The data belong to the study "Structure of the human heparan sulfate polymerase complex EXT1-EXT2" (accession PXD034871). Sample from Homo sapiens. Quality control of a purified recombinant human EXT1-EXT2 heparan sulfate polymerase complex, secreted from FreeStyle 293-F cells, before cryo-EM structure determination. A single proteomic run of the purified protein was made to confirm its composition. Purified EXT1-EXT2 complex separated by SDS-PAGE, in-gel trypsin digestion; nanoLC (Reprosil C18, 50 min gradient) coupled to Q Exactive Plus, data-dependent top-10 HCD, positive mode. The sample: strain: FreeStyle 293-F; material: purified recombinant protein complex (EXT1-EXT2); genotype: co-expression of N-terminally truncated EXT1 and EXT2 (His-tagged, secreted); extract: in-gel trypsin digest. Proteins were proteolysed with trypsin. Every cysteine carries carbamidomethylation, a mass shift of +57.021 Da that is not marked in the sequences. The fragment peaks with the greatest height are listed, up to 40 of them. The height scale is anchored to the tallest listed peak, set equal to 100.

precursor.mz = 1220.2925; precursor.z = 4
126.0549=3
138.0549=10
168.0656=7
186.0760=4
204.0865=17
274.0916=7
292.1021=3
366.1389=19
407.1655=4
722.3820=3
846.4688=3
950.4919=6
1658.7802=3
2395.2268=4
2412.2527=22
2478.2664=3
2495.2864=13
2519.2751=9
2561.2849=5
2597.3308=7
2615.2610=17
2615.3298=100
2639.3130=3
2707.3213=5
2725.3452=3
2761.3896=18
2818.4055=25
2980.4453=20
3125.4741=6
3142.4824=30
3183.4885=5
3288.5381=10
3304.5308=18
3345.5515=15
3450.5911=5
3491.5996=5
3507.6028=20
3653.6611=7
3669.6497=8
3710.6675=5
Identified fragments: -
Ranked matches: unknown
Observed mass: 4877.141 Da